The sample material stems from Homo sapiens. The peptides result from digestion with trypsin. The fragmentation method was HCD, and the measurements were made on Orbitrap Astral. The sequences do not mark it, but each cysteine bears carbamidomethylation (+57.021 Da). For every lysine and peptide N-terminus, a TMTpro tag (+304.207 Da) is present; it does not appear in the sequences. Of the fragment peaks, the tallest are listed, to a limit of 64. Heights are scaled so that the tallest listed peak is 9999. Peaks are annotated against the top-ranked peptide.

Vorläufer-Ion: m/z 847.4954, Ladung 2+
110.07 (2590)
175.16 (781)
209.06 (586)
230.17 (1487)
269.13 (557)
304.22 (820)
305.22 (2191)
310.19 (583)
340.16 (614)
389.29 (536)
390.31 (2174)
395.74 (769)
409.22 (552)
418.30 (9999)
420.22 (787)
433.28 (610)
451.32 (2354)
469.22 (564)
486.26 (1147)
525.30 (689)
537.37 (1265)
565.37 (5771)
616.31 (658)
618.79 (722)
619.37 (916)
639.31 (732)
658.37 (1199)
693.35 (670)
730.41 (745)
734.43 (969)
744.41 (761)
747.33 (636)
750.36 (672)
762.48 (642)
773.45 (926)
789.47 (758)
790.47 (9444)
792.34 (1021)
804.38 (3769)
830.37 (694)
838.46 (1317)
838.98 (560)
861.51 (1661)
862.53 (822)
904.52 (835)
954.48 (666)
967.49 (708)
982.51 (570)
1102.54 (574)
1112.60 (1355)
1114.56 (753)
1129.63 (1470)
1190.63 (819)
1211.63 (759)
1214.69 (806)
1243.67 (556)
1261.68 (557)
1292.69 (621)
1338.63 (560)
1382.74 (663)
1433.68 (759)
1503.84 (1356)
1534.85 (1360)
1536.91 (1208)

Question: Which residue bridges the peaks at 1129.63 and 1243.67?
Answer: Taking the difference yields 114.04, in agreement with asparagine (N), residue mass 114.04.

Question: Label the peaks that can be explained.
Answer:
internal-PQN: 340.16
a1: 390.31
b1: 418.30
y1: 451.32
a2: 537.37
b2: 565.37
y4: 790.47
p-NH3++: 838.98
y5: 861.51
b6: 904.52
b8-NH3: 1112.60
b8: 1129.63
b9: 1243.67

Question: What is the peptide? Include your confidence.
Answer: LFPGNAPQNK (99%)

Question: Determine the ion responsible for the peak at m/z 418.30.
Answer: m/z 418.30, ion b1, the first residue (L), charge 1+.

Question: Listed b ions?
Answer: b1, b2, b6, b8 and b9.

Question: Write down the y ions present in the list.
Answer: y1, y4 and y5.

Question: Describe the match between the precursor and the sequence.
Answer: The m/z should be 847.4977 in theory, so the error is -2.7 ppm.